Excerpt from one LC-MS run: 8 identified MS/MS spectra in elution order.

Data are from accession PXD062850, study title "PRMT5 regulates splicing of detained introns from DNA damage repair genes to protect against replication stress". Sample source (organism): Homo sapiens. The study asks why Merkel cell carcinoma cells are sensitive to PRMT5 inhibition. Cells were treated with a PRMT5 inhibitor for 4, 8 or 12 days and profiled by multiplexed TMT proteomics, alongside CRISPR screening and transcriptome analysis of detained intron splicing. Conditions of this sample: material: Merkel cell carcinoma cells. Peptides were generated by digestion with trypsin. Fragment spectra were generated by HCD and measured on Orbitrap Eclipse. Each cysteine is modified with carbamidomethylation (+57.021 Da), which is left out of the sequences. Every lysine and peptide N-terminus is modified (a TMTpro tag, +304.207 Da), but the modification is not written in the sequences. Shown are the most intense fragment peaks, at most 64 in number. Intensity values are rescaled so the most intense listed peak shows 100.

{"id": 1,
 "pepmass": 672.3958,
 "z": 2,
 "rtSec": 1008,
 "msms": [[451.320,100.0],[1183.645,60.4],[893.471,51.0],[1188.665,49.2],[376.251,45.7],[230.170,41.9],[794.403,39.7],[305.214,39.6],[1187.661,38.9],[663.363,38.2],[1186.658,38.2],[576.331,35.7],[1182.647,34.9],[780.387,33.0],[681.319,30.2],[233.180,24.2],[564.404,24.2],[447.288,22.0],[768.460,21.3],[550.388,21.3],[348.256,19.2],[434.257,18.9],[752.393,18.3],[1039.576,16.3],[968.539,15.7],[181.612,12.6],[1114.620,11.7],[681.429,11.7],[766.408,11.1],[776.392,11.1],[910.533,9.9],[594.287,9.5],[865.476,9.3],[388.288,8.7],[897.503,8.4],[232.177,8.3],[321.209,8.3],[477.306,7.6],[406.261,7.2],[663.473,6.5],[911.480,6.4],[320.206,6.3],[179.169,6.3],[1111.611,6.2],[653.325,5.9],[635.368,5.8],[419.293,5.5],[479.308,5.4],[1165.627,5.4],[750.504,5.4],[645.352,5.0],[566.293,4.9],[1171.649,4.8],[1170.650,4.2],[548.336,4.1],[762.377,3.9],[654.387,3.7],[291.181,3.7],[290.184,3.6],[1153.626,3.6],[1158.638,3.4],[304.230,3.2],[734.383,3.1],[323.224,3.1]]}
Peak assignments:
* 451.320 = y1
* 550.388 = y2
* 681.429 = y3
* 768.460 = y4
* 897.503 = y5
* 968.539 = y6
* 376.251 = b1
* 447.288 = b2
* 576.331 = b3
* 663.363 = b4
* 794.403 = b5
* 893.471 = b6
* 645.352 = b4-H2O
* 776.392 = b5-H2O
* 348.256 = a1
* 419.293 = a2
* 548.336 = a3
* 635.368 = a4
* 766.408 = a5
* 865.476 = a6
* 305.214 = whole tag
Match: AAESMVK - 0.99
Mods: only the fixed ones
Measured neutral mass: 1342.777 Da

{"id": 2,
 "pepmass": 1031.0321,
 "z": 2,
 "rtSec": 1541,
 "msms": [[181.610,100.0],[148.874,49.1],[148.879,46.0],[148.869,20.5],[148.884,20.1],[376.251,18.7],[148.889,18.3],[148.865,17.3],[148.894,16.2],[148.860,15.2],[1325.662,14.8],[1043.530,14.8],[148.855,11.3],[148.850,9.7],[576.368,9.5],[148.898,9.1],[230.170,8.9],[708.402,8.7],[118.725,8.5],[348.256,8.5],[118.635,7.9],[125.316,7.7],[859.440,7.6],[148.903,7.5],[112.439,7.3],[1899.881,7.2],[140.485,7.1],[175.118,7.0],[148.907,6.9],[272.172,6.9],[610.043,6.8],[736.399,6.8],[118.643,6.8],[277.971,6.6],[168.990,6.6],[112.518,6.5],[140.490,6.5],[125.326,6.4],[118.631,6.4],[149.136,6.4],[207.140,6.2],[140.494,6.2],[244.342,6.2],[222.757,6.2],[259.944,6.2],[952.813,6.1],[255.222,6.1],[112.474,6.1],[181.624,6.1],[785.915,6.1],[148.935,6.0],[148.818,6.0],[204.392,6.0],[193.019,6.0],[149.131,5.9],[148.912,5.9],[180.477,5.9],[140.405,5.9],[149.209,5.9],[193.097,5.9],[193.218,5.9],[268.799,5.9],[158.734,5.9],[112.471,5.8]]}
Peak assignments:
* 175.118 = y1
* 272.172 = y2
* 859.440 = y7
* 1043.530 = y9
* 1325.662 = y12
* 376.251 = b1
* 576.368 = b3
* 736.399 = b4
* 348.256 = a1
* 708.402 = a4
Match: ALSCPGQPSNCVTIPR - 0.90
Mods: only the fixed ones
Measured neutral mass: 2060.050 Da

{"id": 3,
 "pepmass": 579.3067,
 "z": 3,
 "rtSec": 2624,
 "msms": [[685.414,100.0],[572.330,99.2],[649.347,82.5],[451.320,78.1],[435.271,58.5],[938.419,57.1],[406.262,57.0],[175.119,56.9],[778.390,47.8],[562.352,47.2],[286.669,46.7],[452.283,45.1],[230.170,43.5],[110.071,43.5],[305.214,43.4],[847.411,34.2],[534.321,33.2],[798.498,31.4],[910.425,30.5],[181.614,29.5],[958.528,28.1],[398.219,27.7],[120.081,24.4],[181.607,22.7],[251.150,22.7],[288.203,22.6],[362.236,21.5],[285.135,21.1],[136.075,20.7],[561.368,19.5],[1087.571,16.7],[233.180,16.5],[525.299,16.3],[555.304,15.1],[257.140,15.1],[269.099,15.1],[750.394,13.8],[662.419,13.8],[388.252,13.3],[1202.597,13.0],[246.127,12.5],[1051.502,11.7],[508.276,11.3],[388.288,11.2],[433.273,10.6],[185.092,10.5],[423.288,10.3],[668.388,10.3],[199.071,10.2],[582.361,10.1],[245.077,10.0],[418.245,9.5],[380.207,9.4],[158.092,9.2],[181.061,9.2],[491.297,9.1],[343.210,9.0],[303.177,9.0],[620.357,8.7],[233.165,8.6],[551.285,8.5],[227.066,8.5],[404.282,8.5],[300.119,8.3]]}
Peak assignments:
* 175.119 = y1
* 288.203 = y2
* 435.271 = y3
* 572.330 = y4
* 286.669 = y4(2+)
* 685.414 = y5
* 343.210 = y5(2+)
* 798.498 = y6
* 958.528 = y7
* 1087.571 = y8
* 1202.597 = y9
* 406.262 = b1
* 534.321 = b2
* 649.347 = b3
* 778.390 = b4
* 938.419 = b5
* 1051.502 = b6
* 158.092 = y1-NH3
* 418.245 = y3-NH3
* 555.304 = y4-NH3
* 668.388 = y5-NH3
* 750.394 = a4
* 910.425 = a5
* 227.066 = int(DE-H2O)
* 245.077 = int(DE)
* 251.150 = int(LH)
* 257.140 = int(HF-CO)
* 285.135 = int(HF)
* 398.219 = int(LHF)
* 110.071 = imm H
* 120.081 = imm F
* 305.214 = whole tag
Match: TQDECILHFLR - 0.99
Mods: only the fixed ones
Measured neutral mass: 1734.898 Da

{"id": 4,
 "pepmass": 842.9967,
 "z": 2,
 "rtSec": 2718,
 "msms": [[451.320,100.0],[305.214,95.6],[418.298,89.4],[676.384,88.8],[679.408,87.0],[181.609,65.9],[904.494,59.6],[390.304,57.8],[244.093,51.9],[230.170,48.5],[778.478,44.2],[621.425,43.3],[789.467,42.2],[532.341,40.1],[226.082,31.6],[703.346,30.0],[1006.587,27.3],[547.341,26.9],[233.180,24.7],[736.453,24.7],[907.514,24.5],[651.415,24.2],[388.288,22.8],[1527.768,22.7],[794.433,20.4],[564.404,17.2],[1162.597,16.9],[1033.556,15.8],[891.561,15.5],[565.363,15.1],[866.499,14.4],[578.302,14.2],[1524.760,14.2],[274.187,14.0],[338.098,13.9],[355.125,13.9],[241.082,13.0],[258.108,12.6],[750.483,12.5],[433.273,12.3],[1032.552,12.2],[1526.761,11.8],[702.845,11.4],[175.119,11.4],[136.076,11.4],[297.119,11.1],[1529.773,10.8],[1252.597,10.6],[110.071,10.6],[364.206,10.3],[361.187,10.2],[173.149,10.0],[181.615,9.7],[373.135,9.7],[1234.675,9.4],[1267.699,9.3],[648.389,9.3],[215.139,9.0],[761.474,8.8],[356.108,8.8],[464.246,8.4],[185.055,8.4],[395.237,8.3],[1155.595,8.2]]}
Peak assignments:
* 451.320 = y1
* 565.363 = y2
* 794.433 = y4
* 907.514 = y5
* 1267.699 = y8
* 418.298 = b1
* 532.341 = b2
* 679.408 = b3
* 778.478 = b4
* 891.561 = b5
* 1006.587 = b6
* 1234.675 = b8
* 390.304 = a1
* 651.415 = a3
* 750.483 = a4
* 361.187 = int(NFV)
* 305.214 = whole tag
Match: INFVIDNNK - 0.99
Mods: only the fixed ones
Measured neutral mass: 1683.979 Da

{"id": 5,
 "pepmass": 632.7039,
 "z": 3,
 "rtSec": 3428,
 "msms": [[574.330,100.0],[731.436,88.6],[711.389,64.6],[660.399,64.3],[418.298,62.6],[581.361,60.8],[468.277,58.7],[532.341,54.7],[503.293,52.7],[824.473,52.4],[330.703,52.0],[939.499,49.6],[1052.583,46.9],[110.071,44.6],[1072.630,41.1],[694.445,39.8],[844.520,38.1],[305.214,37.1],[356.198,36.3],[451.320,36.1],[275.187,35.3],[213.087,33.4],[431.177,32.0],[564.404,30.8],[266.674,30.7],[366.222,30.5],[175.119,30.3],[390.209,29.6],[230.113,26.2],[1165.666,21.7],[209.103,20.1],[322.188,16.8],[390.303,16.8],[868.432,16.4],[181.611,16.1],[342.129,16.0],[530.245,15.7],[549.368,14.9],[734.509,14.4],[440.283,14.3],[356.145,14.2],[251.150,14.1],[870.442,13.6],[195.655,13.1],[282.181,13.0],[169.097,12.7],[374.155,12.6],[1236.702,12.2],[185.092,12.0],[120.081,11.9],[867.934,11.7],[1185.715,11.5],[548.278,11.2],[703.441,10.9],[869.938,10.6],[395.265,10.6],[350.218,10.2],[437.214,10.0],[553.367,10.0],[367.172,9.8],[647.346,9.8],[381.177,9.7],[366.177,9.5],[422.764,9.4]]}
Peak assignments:
* 175.119 = y1
* 390.209 = y4
* 503.293 = y5
* 574.330 = y6
* 711.389 = y7
* 356.198 = y7(2+)
* 824.473 = y8
* 939.499 = y9
* 1052.583 = y10
* 1165.666 = y11
* 1236.702 = y12
* 418.298 = b1
* 532.341 = b2
* 660.399 = b3
* 731.436 = b4
* 844.520 = b5
* 1072.630 = b7
* 1185.715 = b8
* 390.303 = a1
* 703.441 = a4
* 209.103 = int(HA)
* 251.150 = int(LH)
* 322.188 = int(LHA)
* 366.177 = int(DLH)
* 437.214 = int(DLHA)
* 110.071 = imm H
* 305.214 = whole tag
Match: LNQALLDLHALGSAR - 0.99
Mods: only the fixed ones
Measured neutral mass: 1895.090 Da

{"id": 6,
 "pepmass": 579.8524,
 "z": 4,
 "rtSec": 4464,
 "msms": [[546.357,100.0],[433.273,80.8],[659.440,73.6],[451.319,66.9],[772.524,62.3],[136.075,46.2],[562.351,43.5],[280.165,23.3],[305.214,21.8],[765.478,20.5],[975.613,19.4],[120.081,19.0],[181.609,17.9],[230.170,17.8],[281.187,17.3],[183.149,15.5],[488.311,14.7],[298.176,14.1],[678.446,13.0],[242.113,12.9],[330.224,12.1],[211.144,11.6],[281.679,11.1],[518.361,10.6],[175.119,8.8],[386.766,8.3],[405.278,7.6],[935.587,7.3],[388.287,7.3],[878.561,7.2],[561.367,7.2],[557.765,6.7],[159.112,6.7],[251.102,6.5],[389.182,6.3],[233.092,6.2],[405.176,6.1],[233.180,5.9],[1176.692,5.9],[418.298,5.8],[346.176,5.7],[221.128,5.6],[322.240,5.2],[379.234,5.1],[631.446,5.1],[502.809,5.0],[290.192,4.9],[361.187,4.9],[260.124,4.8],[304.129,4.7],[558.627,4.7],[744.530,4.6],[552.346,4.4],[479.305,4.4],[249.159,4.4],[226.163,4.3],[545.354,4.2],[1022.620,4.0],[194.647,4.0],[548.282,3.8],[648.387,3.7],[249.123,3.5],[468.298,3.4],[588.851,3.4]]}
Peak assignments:
* 451.319 = y1
* 226.163 = y1(2+)
* 290.192 = y2(2+)
* 678.446 = y3
* 765.478 = y4
* 878.561 = y5
* 975.613 = y6
* 488.311 = y6(2+)
* 433.273 = b1
* 546.357 = b2
* 659.440 = b3
* 772.524 = b4
* 935.587 = b5
* 1022.620 = b6
* 561.367 = y2-H2O
* 562.351 = y2-NH3
* 281.679 = y2-NH3(2+)
* 479.305 = y6-H2O(2+)
* 1176.692 = b8-H2O
* 405.278 = a1
* 518.361 = a2
* 631.446 = a3
* 744.530 = a4
* 183.149 = int(PL-CO)
* 211.144 = int(PL)
* 221.128 = int(TF-CO)
* 233.092 = int(YS-H2O)
* 242.113 = int(SAT-H2O)
* 249.123 = int(TF)
* 251.102 = int(YS)
* 260.124 = int(SAT)
* 280.165 = int(PLS-H2O)
* 298.176 = int(PLS)
* 346.176 = int(TFP)
* 120.081 = imm F
* 136.075 = imm Y
* 305.214 = whole tag
Match: QILLYSATFPLSVQK - 0.99
Mods: only the fixed ones
Measured neutral mass: 2315.380 Da

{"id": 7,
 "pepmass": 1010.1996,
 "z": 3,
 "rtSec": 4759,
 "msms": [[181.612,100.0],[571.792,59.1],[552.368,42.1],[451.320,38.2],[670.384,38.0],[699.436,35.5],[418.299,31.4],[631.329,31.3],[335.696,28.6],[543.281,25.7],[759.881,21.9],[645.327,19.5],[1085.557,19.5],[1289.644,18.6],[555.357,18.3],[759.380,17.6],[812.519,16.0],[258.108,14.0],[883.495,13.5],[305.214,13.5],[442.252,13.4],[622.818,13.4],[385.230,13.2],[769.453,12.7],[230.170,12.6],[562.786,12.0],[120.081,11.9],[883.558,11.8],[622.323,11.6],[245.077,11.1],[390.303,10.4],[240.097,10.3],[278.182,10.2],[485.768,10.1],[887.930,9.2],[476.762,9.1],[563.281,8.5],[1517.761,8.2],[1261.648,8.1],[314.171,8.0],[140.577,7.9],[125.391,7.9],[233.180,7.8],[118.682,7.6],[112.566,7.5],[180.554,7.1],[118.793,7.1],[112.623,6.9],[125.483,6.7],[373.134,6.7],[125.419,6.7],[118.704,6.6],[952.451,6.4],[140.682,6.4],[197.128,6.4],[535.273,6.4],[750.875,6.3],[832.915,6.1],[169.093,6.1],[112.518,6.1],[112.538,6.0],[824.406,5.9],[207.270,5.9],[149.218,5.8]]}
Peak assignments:
* 451.320 = y1
* 552.368 = y2
* 699.436 = y3
* 812.519 = y4
* 883.558 = y5
* 418.299 = b1
* 555.357 = b2
* 278.182 = b2(2+)
* 670.384 = b3
* 335.696 = b3(2+)
* 769.453 = b4
* 385.230 = b4(2+)
* 883.495 = b5
* 442.252 = b5(2+)
* 485.768 = b6(2+)
* 1085.557 = b7
* 543.281 = b7(2+)
* 571.792 = b8(2+)
* 1289.644 = b9
* 645.327 = b9(2+)
* 1517.761 = b11
* 759.380 = b11(2+)
* 887.930 = b13(2+)
* 952.451 = b14(2+)
* 476.762 = b6-H2O(2+)
* 562.786 = b8-H2O(2+)
* 563.281 = b8-NH3(2+)
* 750.875 = b11-NH3(2+)
* 390.303 = a1
* 1261.648 = a9
* 240.097 = int(EQ-H2O)
* 245.077 = int(DE)
* 258.108 = int(EQ)
* 314.171 = int(LEA)
* 373.134 = int(DEQ)
* 120.081 = imm F
* 305.214 = whole tag
* 759.881 = b11(2+) 13C
Match: LHDVNSDGFLDEQELEALFTK - 0.99
Mods: only the fixed ones
Measured neutral mass: 3027.577 Da

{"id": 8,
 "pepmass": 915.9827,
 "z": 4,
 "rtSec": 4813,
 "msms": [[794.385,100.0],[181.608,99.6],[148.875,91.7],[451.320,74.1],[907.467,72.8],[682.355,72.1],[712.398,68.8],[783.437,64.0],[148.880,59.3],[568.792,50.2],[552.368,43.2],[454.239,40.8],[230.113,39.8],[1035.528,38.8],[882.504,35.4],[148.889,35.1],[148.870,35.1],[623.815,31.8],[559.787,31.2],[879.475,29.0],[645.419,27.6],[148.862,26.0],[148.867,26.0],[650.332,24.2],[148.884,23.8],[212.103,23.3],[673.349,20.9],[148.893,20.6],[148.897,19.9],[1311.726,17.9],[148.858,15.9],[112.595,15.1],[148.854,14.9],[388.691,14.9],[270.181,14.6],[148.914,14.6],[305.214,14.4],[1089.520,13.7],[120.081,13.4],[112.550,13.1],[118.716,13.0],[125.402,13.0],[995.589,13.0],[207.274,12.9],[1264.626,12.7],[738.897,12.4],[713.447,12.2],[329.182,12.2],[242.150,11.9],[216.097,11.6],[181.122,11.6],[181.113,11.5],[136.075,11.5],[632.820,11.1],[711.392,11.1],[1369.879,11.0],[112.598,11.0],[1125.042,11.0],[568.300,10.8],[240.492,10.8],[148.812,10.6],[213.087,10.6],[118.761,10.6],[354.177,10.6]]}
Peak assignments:
* 451.320 = y1
* 552.368 = y2
* 712.398 = y3
* 783.437 = y4
* 882.504 = y5
* 995.589 = y6
* 1311.726 = y9
* 650.332 = b3
* 794.385 = b5
* 907.467 = b6
* 1035.528 = b7
* 1264.626 = b9
* 879.475 = a6
* 329.182 = int(TQV)
* 305.214 = whole tag
Match: TEDSGLQTQVIAAATQCALSTSQLVACTK - 0.90
Mods: only the fixed ones
Measured neutral mass: 3659.902 Da